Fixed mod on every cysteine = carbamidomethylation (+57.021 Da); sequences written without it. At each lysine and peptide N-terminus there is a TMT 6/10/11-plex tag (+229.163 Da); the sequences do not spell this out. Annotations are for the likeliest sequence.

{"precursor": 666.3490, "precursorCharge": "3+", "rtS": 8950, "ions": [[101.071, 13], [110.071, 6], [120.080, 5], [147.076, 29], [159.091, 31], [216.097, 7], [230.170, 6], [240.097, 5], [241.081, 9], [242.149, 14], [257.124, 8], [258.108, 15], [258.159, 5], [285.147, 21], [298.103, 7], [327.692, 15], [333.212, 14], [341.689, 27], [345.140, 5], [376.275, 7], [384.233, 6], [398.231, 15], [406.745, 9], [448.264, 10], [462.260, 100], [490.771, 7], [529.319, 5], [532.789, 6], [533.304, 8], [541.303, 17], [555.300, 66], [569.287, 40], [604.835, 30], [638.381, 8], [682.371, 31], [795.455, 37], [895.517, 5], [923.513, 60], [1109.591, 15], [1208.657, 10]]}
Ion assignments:
147.076 → y1 +Q
569.287 → b3 +SHD
285.147 → b3(2+)
682.371 → b4 +I
341.689 → b4(2+)
795.455 → b5 +L
398.231 → b5(2+)
923.513 → b6 +Q
462.260 → b6(2+)
1109.591 → b7 +W
555.300 → b7(2+)
1208.657 → b8 +V
604.835 → b8(2+)
257.124 → y2-H2O
258.108 → y2-NH3
345.140 → y3-NH3
895.517 → a6
216.097 → int(SQ)
242.149 → int(LQ)
101.071 → imm. Q
110.071 → imm. H
159.091 → imm. W
230.170 → whole tag
Candidate: SHDILQWVLQADSQQ [99%]
Modified residues: only the fixed ones
Formula: C85[13C]4H138N23[15N]O28
Monoisotopic mass: 1996.0217 Da
Intensity explained: 80%
Backbone bonds with an ion: 7 of 14
Protein's organism: Felis catus
Precursor neutral mass: 1996.025 Da
Order not fixed by the main ion series: S1-D3, L9-Q14

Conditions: The analysed material came from Felis catus. Conditions of this sample: material: kidney medulla. Protein cleavage by trypsin. Acquisition instrument: Orbitrap Fusion Lumos.